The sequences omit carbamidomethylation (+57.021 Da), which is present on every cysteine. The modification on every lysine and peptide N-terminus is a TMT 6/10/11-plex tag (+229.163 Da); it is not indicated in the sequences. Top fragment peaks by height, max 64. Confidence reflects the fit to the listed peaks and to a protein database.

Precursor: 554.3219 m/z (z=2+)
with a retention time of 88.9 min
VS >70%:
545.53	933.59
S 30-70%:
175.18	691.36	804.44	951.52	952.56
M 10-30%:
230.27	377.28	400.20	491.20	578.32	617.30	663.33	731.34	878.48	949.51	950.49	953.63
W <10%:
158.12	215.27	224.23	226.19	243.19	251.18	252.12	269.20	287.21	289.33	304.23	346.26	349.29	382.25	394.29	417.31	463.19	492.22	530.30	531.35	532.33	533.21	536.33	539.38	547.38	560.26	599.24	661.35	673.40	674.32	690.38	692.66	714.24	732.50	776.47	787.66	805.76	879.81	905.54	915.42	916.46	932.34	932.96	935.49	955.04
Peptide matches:
#1 FNSILER [0.99]
Modified residues: only the fixed ones
Calculated monoisotopic mass: 1106.6287 Da
Precursor mass error: +0.5 ppm
Share of listed intensity explained: 63%
Bonds covered: 6 of 6
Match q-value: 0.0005
Protein match: Pyruvate:ferredoxin oxidoreductase (PAPYR_7937, A0ABQ8UEB4)
Position in protein: 1174-1180
Taxon: Paratrimastix pyriformis
Observed mass: 1106.629 Da
Order taken from the database: none
Fragment matches: 175.18 y(1) | 304.23 y(2) | 417.31 y(3) | 530.30 y(4) | 617.30 y(5) | 731.34 y(6) | 377.28 b(1) | 491.20 b(2) | 578.32 b(3) | 691.36 b(4) | 804.44 b(5) | 933.59 b(6) | 400.20 y(3)-NH3 | 560.26 b(3)-H2O | 673.40 b(4)-H2O | 916.46 b(6)-NH3 | 349.29 a(1) | 463.19 a(2) | 663.33 a(4) | 776.47 a(5) | 905.54 a(6) | 545.53 prec-H2O++ | 492.22 b(2) M+1 | 732.50 y(6) M+1

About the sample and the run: Organism of origin: Paratrimastix pyriformis. Recorded for this sample: material: cells; tmt channels: differential centrifugation subcellular fractions (LOPIT). Proteins were cut into peptides with trypsin. Fragmentation was carried out by CID, with Orbitrap Fusion as the instrument. Low-resolution MS/MS; allow 0.5 m/z on fragment masses.